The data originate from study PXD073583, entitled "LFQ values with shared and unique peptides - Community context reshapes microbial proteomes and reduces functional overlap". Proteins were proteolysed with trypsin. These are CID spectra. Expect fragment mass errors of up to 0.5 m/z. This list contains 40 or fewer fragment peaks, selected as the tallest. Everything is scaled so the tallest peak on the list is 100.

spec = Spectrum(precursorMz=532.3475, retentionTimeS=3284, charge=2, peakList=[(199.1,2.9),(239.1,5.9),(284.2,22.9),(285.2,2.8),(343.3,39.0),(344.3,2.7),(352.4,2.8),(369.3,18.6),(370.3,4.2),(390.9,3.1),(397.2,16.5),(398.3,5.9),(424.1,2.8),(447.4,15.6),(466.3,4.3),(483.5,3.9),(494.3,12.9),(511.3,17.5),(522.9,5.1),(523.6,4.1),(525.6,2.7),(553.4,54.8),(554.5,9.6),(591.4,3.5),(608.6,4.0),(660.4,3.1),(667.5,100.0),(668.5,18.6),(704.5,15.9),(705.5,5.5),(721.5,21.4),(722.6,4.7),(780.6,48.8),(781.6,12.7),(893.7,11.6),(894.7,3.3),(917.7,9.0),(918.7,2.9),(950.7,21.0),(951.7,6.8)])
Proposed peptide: IGLINPLPVK
Reliability: firm
Modifications: none; Explained intensity: 92%; Bond coverage: 8 of 9; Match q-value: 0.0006; Organism: Butyrivibrio fibrisolvens; Order not fixed by the main ion series: P8-V9
Peak annotations:
- 343.3: y3
- 553.4: y5
- 667.5: y6
- 780.6: y7
- 390.9: y7(2+)
- 893.7: y8
- 447.4: y8(2+)
- 950.7: y9
- 284.2: b3
- 397.2: b4
- 511.3: b5
- 608.6: b6
- 721.5: b7
- 917.7: b9
- 494.3: b5-NH3
- 591.4: b6-NH3
- 704.5: b7-NH3
- 369.3: a4
- 483.5: a5
- 398.3: b4+i
- 554.5: y5+i
- 668.5: y6+i
- 705.5: b7-NH3+i
- 722.6: b7+i
- 781.6: y7+i
- 894.7: y8+i
- 918.7: b9+i
- 951.7: y9+i